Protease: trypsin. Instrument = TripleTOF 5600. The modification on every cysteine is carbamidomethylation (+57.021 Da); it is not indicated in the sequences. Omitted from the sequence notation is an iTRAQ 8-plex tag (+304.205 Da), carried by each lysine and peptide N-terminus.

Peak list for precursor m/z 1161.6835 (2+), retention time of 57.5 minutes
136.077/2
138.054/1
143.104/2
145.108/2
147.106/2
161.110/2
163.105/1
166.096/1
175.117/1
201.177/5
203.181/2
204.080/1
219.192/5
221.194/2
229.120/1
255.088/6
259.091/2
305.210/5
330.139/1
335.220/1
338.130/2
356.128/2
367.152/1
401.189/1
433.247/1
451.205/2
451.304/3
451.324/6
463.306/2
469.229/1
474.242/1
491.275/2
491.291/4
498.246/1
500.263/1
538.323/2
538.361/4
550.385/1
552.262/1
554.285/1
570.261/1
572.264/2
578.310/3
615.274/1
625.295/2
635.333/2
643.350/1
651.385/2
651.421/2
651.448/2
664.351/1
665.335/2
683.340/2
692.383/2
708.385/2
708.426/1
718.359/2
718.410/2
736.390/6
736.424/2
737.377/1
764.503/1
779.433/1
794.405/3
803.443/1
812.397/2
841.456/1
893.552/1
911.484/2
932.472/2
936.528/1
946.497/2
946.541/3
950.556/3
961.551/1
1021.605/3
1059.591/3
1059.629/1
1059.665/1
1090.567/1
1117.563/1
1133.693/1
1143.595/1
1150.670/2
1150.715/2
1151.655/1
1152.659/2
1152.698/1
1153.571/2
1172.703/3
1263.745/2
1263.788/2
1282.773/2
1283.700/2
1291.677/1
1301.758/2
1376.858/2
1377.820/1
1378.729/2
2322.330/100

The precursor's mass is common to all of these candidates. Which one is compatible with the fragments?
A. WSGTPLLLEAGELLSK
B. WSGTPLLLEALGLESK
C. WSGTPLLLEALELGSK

Option A.

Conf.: almost certain, 99%
Fragment ions:
305.210,tag ion
451.324,y1
463.306,a1
491.291,b1
538.361,y2
635.333,b3
651.421,y3
736.390,b4
764.503,y4
893.552,y5
946.541,b6
1021.605,y7
1059.629,b7
1150.670,y8
1152.659,p-18(2+)
1172.703,b8
1263.745,y9
1301.758,b9